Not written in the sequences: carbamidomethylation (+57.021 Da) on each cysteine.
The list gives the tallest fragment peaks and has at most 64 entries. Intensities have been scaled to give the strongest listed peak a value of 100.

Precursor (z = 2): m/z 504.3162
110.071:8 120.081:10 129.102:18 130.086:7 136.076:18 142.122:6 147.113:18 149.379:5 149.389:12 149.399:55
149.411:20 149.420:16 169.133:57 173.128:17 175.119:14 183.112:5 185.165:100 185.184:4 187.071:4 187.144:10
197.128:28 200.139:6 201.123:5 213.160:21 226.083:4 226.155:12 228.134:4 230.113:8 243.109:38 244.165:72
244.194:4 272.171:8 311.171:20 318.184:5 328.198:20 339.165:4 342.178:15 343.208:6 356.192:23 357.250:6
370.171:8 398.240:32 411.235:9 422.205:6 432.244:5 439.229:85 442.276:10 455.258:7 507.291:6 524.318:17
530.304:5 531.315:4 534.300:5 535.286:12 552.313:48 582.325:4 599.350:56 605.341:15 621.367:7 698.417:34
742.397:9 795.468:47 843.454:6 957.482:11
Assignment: LVPVNQIPK [almost certain]
Formula: C47H82N12O12
Calculated mass: 1006.6175 Da
Precursor error: +0.3 ppm
Intensity explained: 54%
Protein's organism: Mus musculus
Annotated peaks: 147.113 y1; 244.165 y2; 357.250 y3; 599.350 y5; 698.417 y6; 795.468 y7; 398.240 y7^2; 213.160 b2; 129.102 y1-18; 130.086 y1-17; 226.155 y2-18; 582.325 y5-17; 185.165 a2; 311.171 internal PVN; 342.178 internal VNQ; 356.192 internal NQI; 439.229 internal PVNQ; 455.258 internal VNQI; 552.313 internal PVNQI
Further peaks fit a co-eluting peptide: LTQVLNTHYVAPR, charge 3, m/z 504.62; its peaks: 175.119 y1; 272.171 y2; 343.208 y3; 442.276 y4; 605.341 y5; 742.397 y6; 957.482 y8

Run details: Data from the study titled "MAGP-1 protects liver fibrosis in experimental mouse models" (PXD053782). The sample was prepared from Mus musculus. Proteolysis: trypsin. Precursors were fragmented using HCD; instrument: LTQ Orbitrap Elite.